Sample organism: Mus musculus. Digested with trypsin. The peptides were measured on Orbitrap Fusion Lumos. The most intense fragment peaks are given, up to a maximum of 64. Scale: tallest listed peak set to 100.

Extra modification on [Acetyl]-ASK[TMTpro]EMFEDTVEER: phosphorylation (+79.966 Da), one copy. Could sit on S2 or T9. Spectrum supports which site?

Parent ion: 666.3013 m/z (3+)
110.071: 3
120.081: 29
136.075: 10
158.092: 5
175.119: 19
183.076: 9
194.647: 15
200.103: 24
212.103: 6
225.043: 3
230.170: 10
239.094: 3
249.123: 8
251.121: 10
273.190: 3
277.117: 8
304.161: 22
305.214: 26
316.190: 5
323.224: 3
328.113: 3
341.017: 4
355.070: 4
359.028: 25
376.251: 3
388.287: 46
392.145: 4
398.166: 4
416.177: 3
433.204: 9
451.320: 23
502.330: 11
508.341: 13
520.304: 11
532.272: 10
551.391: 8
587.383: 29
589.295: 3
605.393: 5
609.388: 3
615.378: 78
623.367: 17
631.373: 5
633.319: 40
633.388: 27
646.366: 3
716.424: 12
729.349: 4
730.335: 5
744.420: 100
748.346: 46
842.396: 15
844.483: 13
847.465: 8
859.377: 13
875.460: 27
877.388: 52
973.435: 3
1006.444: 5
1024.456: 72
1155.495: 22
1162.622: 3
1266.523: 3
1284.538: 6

The assignment to S2 agrees with y6 at 748.346, y7 at 877.388 and y8 at 1024.456, while the assignment to T9 does not. Site: S2. Peptide: [Acetyl]-AS[Phospho]K[TMTpro]EMFEDTVEER.

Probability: 0.99
Assignments:
744.420: b4-H3PO4
615.378: b3-H3PO4
1024.456: y8
877.388: y7
748.346: y6
633.319: y5
120.081: imm(F)
875.460: b5-H3PO4
305.214: intact tag
304.161: y2
1155.495: y9
175.119: y1
842.396: b4
859.377: y7-H2O
532.272: y4
433.204: y3
183.076: b2-H3PO4
249.123: internal FE-CO
277.117: internal FE
1284.538: y10
1006.444: y8-H2O
158.092: y1-NH3
730.335: y6-H2O
392.145: internal FED
729.349: internal S[Phospho]K[TMTpro]E
1266.523: y10-H2O
973.435: b5
416.177: y3-NH3